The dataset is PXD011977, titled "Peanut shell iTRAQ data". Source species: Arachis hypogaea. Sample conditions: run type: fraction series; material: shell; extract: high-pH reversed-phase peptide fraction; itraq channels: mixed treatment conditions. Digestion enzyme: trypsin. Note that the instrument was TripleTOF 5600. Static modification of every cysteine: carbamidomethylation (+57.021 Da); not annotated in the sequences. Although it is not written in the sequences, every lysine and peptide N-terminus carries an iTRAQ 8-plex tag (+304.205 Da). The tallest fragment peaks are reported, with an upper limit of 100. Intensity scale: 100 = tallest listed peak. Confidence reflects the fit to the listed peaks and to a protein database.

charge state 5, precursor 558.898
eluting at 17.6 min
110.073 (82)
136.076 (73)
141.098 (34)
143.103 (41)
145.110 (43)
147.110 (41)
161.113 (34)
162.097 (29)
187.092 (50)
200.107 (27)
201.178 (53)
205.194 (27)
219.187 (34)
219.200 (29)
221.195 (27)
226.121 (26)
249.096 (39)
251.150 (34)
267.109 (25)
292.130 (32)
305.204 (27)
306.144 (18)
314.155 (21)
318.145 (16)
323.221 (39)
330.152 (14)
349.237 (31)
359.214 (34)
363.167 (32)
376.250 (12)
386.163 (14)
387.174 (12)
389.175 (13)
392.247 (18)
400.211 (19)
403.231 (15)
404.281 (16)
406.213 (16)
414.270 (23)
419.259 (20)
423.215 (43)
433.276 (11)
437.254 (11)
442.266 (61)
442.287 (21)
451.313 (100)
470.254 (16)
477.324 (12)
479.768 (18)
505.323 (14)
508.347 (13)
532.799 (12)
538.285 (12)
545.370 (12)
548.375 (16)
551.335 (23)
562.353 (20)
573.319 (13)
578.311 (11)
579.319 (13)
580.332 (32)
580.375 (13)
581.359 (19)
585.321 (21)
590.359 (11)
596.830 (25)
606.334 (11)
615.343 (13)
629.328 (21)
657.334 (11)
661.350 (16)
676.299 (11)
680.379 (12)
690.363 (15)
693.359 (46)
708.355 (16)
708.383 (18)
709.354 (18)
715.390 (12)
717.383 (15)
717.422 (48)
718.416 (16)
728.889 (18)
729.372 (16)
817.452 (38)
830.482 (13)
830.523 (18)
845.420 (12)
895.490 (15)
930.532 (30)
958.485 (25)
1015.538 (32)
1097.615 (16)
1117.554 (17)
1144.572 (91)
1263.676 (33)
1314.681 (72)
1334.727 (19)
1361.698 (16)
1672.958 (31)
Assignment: HHEHLGELGAAAAGAYALHEK
Confidence: secure, 99%
Calculated mass: 2789.4823 Da | Intensity explained: 39% | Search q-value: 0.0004 | Taxon: Arachis hypogaea | Observed mass: 2789.454 Da
Peak labels:
110.073 Imm-H
136.076 Imm-Y
306.144 AYA internal
359.214 y3(2+)
414.270 a1
423.215 b4(2+)
442.266 b1
451.313 y1
479.768 b5(2+)
532.799 y6(2+)
551.335 a2
562.353 y2-H2O
579.319 b2
596.830 y8(2+)
629.328 b8(2+)
680.379 a3
690.363 b3-H2O
693.359 b10(2+)
708.383 b3
717.422 y3
728.889 b11(2+)
830.482 y4
845.420 b4
1015.538 b6
1144.572 b7
1263.676 y9
1314.681 b9
1334.727 y10